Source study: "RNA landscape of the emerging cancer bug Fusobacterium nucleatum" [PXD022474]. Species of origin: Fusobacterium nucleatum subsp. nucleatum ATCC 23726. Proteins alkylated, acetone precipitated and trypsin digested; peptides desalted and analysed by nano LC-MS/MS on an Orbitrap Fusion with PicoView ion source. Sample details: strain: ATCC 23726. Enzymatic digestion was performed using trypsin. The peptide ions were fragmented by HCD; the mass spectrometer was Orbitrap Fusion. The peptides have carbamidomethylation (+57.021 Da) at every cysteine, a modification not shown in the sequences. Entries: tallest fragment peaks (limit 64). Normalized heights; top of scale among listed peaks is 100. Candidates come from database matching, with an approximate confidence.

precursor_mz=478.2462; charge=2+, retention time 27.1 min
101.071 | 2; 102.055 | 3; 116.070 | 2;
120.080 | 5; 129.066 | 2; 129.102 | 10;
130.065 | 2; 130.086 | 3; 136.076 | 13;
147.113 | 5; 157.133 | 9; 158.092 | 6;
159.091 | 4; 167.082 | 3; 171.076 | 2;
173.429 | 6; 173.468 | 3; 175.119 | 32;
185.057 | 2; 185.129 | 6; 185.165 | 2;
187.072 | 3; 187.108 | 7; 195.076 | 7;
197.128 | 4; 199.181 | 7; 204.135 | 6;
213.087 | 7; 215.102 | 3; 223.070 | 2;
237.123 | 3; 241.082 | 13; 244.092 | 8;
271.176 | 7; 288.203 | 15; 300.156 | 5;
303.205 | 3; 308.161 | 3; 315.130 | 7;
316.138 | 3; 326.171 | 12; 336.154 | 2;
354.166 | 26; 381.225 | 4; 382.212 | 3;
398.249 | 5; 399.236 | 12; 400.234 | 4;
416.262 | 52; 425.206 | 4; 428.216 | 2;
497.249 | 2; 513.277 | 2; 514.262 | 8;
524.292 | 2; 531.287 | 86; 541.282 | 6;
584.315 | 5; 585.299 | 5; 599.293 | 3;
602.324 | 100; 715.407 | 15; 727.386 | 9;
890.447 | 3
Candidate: [-17.0265]-QELADQIR, probability 0.99
Mods: cyclisation to pyroglutamate on the N-terminus; Calculated mass: 954.4771 Da; Precursor error: +0.8 ppm; Source protein: L-methionine gamma-lyase (FN1419, Q8RDT4); Protein positions: 226-233; Protein's organism: Fusobacterium nucleatum; Measured neutral mass: 954.478 Da; Stretches of unproven order: Q1-E2
What each peak is: 602.324 -> y5 | 531.287 -> y4 | 416.262 -> y3 | 175.119 -> y1 | 354.166 -> b3 | 288.203 -> y2 | 715.407 -> y6 | 241.082 -> b2 | 326.171 -> a3 | 399.236 -> y3-NH3 | 157.133 -> int LA-CO | 244.092 -> int DQ | 514.262 -> y4-NH3 | 271.176 -> y2-NH3 | 315.130 -> int ADQ | 213.087 -> a2 | 185.129 -> int LA | 158.092 -> y1-NH3 | 585.299 -> y5-NH3 | 300.156 -> int LAD | 398.249 -> y3-H2O | 584.315 -> y5-H2O | 425.206 -> b4 | 187.072 -> int AD | 102.055 -> imm E | 428.216 -> int LADQ | 101.071 -> imm Q | 223.070 -> b2-H2O | 336.154 -> b3-H2O | 513.277 -> y4-H2O